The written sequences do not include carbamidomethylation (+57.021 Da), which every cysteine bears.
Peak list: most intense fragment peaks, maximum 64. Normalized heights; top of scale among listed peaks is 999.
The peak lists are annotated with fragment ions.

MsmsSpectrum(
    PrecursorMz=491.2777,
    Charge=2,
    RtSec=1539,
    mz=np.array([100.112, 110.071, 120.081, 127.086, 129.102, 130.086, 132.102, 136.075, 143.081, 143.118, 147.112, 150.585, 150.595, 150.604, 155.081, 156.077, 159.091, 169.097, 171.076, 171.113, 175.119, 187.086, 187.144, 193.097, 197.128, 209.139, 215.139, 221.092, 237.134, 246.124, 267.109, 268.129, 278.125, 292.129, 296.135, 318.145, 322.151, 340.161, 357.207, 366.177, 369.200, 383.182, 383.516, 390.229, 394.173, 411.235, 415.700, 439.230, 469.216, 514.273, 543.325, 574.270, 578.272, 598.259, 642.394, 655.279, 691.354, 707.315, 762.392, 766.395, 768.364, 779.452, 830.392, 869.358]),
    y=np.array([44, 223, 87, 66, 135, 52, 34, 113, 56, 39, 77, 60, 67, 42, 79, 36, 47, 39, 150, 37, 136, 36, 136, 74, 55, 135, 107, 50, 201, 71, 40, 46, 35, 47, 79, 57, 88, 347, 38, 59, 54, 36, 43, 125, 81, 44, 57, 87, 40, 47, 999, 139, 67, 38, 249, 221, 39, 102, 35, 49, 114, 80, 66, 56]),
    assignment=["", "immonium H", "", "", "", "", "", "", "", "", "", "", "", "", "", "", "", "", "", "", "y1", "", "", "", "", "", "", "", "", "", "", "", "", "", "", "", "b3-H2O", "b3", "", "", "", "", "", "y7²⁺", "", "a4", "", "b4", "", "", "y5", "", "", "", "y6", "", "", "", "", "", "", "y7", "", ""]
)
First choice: TTHVPTLGR
Match confidence: 0.95
Close rivals: -
Chemical formula: C42H72N14O13
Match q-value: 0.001
Protein: Laminin subunit alpha-5 (LAMA5, O15230)
Protein's organism: Homo sapiens
Neutral mass: 980.541 Da

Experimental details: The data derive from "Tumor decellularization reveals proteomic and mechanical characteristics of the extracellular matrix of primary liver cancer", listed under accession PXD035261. organism=Homo sapiens. Protein digestion was performed with trypsin. The instrument was Orbitrap Fusion Lumos, and the fragmentation method was HCD.